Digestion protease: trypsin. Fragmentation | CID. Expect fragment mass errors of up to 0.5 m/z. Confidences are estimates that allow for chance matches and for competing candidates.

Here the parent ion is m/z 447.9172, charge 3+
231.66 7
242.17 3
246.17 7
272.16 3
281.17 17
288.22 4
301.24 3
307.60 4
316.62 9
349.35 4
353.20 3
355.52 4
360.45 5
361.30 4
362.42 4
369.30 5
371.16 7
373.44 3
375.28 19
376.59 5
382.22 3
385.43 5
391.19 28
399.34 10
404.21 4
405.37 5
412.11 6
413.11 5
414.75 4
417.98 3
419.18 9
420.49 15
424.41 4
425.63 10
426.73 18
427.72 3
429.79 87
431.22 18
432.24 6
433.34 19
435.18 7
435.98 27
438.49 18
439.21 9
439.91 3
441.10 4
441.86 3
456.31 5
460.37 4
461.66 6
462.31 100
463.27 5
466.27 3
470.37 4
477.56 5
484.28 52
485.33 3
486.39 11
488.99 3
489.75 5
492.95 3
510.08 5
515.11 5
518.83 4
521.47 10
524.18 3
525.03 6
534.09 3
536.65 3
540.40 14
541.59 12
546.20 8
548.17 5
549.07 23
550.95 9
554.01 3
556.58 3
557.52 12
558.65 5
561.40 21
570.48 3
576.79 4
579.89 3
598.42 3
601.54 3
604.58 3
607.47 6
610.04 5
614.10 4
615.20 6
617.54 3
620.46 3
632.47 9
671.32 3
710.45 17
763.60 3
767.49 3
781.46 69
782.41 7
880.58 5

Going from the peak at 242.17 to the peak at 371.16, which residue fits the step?
With a residue mass of 129.04, glutamate (E) matches the gap of 128.99.

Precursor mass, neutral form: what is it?
Result 1340.730 Da; calc: (m/z − 1.00728) × 3.

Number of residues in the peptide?
A total of 13 residues.

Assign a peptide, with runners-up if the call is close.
{"AGLEIPEAVSSIR": "99%"}

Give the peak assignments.
242.17 b3 | 281.17 y5 2+ | 288.22 y2 | 316.62 y6 2+ | 371.16 b4 | 375.28 y3 | 391.19 b8 2+ | 429.79 y8 2+ | 462.31 y4 | 463.27 y4 13C | 484.28 b5 or b10 2+ | 486.39 y9 2+ | 550.95 y10 2+ | 561.40 y5 | 632.47 y6 | 710.45 b7 | 781.46 b8 | 782.41 b8 13C | 880.58 b9

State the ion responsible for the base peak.
The peak at m/z 462.31 is the ion y4, which here means the last 4 residues (SSIR), charge 1+.

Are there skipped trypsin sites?
Zero missed sites.

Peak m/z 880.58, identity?
m/z 880.58: b9, the first 9 residues (AGLEIPEAV), charge 1+.